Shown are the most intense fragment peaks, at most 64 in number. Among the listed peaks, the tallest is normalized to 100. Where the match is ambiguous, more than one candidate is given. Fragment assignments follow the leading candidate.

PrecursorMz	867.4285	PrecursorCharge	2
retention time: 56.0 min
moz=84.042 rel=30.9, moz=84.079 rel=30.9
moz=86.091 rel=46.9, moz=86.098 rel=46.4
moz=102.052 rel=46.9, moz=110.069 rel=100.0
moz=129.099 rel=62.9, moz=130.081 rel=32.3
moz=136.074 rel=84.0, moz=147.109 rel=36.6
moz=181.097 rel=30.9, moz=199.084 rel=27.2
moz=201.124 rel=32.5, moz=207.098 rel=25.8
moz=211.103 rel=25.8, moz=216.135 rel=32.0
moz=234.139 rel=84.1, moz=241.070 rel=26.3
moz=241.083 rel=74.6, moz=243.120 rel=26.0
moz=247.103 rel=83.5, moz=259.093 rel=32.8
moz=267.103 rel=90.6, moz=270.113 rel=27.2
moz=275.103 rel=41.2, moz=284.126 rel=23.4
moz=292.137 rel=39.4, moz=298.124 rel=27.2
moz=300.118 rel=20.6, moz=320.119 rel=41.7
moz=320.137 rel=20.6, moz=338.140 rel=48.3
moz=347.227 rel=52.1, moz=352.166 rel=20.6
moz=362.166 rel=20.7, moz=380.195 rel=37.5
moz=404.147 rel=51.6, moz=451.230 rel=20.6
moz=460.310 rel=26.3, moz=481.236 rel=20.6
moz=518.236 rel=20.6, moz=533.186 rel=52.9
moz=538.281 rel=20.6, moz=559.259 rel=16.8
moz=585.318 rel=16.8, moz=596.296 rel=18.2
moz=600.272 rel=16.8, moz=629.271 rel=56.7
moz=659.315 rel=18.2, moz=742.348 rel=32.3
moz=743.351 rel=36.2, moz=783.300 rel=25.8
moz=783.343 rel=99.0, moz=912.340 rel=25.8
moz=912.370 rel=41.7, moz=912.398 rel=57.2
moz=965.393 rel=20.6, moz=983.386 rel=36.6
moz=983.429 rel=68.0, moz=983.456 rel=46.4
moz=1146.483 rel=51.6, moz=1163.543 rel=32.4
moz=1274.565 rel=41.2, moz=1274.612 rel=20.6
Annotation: 347.227 [y3] | 460.310 [y4] | 275.103 [b2] | 404.147 [b3] | 533.186 [b4] | 783.343 [b6] | 912.370 [b7] | 983.429 [b8] | 1146.483 [b9] | 216.135 [y2-H2O] | 965.393 [b8-H2O] | 742.348 [b12-NH3^2] | 380.195 [int. EIH] | 451.230 [int. IHEA] | 84.079 [immonium K-NH3] | 86.098 [immonium L/I] | 110.069 [immonium H] | 136.074 [immonium Y]
Leading candidate: [-17.0265]-QYEEIHEAYQILSK
Posterior probability: 99%
Modified residues: cyclisation to pyroglutamate on the N-terminus
Calculated monoisotopic mass: 1732.8308 Da
Intensity explained: 35%
Measured neutral mass: 1732.842 Da
Residues the ladder does not order: Q1-Y2, I5-H6, L12-K14

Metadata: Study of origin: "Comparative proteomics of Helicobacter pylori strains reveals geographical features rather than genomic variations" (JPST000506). Recorded for this sample: organism: Helicobacter pylori. Digested with trypsin.